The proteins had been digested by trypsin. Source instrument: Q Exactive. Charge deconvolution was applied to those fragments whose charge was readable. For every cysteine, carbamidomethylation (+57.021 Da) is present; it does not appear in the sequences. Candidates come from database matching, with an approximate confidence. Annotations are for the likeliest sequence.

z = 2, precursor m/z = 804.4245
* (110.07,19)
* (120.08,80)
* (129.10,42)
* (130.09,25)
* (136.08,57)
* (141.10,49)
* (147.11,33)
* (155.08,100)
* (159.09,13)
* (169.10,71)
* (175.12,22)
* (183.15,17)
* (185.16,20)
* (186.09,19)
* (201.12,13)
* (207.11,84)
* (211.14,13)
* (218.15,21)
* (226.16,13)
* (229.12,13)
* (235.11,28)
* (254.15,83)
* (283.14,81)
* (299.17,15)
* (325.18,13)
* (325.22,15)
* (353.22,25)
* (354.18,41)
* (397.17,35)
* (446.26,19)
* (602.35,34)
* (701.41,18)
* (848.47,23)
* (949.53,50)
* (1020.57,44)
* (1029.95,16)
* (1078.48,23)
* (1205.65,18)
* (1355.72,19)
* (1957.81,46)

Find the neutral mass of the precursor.
Mass (neutral) 1606.834 Da, computed as (m/z − 1.00728) × 2.

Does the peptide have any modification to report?
Negative.

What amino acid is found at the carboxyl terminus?
That is lysine (K).

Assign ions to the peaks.
147.11: y1 +K; 218.15: y2 +A; 446.26: y4 +EV; 602.35: y6 +GV; 701.41: y7 +V; 848.47: y8 +F; 949.53: y9 +T; 1020.57: y10 +A; 1205.65: y12 +NA; 235.11: b2 +SF; 129.10: y1-H2O; 130.09: y1-NH3; 201.12: y2-NH3; 1355.72: y14-H2O; 207.11: a2; 283.14: int(PAN); 354.18: int(PANA); 120.08: imm(F)

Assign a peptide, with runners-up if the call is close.
SFPANAATFVGVEVAK
Probability correct: 99%

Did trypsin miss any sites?
There are none.

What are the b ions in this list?
b2.

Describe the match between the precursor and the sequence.
With a calculated m/z of 804.4250, the error comes to -0.7 ppm.